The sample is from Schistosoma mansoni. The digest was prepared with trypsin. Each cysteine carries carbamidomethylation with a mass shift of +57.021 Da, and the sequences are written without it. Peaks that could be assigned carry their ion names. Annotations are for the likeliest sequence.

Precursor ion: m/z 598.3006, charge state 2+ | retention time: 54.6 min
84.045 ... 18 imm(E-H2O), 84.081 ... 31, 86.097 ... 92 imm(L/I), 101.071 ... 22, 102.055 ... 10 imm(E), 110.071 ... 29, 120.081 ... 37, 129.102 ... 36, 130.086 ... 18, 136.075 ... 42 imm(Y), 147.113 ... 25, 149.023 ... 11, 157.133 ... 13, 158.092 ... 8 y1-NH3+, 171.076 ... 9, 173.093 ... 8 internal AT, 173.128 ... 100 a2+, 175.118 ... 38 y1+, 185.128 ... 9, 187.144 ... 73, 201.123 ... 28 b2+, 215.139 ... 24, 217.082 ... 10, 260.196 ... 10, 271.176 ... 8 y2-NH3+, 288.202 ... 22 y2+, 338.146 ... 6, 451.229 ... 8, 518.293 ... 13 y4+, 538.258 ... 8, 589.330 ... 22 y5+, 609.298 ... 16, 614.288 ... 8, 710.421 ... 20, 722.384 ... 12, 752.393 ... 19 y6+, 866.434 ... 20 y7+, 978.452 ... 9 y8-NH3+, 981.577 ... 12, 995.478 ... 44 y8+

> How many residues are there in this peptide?
Residue count: 10.

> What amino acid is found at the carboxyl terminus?
Arginine, symbol R.

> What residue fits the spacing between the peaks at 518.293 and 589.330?
The gap amounts to 71.037; the matching residue is alanine (A) at residue mass 71.037.

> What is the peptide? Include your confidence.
{"TVENYATEIR": "99%"}

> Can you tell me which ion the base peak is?
The peak at m/z 173.128 is the ion a2+, which here means the first 2 residues (TV), charge 1+, minus CO.

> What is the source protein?
Spectrin beta chain (A0A3Q0KNV9), residues 1650 to 1659.

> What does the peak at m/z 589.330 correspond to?
The peak at m/z 589.330 is the ion y5+, which here means the last 5 residues (ATEIR), charge 1+.